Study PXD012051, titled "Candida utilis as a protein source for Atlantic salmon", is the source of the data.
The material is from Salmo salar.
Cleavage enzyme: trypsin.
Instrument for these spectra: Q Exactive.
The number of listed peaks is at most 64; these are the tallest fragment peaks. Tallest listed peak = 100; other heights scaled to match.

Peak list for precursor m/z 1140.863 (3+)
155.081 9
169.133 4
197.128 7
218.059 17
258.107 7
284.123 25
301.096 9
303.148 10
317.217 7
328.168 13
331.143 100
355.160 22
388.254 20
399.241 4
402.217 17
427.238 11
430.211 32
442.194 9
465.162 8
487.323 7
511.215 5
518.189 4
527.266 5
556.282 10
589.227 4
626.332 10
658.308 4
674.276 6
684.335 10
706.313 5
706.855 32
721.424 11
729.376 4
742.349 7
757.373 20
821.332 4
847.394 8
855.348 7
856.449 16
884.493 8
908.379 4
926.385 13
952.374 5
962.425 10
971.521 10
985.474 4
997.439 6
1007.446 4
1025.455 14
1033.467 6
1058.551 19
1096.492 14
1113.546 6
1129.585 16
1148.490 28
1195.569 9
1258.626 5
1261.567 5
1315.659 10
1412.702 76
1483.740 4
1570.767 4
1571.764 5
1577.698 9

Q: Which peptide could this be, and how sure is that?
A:
  C(cam)GLVPVMVEQYDADLC(cam)SAPGEASSYYAVAVAK - near certain, 99%

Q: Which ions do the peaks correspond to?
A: {"155.081": "int. PG", "169.133": "int. VP-CO", "197.128": "int. VP", "218.059": "b2", "258.107": "int. EQ", "284.123": "int. PGE", "303.148": "a3", "317.217": "y3", "328.168": "int. PVM", "331.143": "b3", "355.160": "int. APGE", "388.254": "y4", "402.217": "a4", "427.238": "int. VPVM", "430.211": "b4", "442.194": "int. PGEAS", "465.162": "int. YDAD", "487.323": "y5", "527.266": "b5", "556.282": "int. PVMVE", "626.332": "b6", "684.335": "int. PVMVEQ", "706.855": "y14++", "721.424": "y7", "729.376": "a7", "757.373": "b7", "856.449": "b8", "884.493": "y8", "971.521": "y9", "985.474": "b9", "1058.551": "y10", "1113.546": "b10", "1129.585": "y11", "1258.626": "y12", "1315.659": "y13", "1412.702": "y14", "1483.740": "y15", "1570.767": "y16", "1571.764": "y16 M+1", "1577.698": "b14"}

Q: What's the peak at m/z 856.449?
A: m/z 856.449: b8, the first 8 residues (CGLVPVMV), charge 1+.

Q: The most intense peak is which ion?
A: That peak, m/z 331.143, is b3: the first 3 residues (CGL), charge 1+.

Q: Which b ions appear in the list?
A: b2, b3, b4, b5, b6, b7, b8, b9, b10 and b14.

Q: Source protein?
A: Serotransferrin-1 (tf1, P80426), residues 404 to 435; it is shared, with other genes numbering 4.